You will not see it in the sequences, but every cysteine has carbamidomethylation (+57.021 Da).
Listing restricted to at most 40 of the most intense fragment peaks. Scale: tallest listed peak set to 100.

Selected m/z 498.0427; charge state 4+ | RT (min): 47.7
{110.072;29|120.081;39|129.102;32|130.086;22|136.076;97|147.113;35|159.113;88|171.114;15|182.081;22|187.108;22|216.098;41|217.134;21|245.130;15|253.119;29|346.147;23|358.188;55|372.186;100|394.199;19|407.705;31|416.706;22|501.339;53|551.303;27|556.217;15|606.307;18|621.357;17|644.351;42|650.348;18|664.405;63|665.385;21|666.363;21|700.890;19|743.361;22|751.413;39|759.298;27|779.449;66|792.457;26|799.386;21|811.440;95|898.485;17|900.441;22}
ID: KPIHLISSSDRPGLDLLK
Estimated probability: 60%
Measured neutral mass: 1988.142 Da
Assigned peaks: imm. H at 110.072; y1-H2O at 129.102; y1-NH3 at 130.086; y1 at 147.113; y12++ at 644.351; b12++ at 666.363; y13++ at 700.890

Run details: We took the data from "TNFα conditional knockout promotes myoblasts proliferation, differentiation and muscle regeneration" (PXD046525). organism=Mus musculus. Recorded for this sample: material: primary myoblasts; genotype: floxed control (Tnf flox); time: 2 days differentiation; extract: cytoplasmic protein fraction. The digestion used trypsin. Spectra were recorded on Orbitrap Exploris 480 using HCD fragmentation.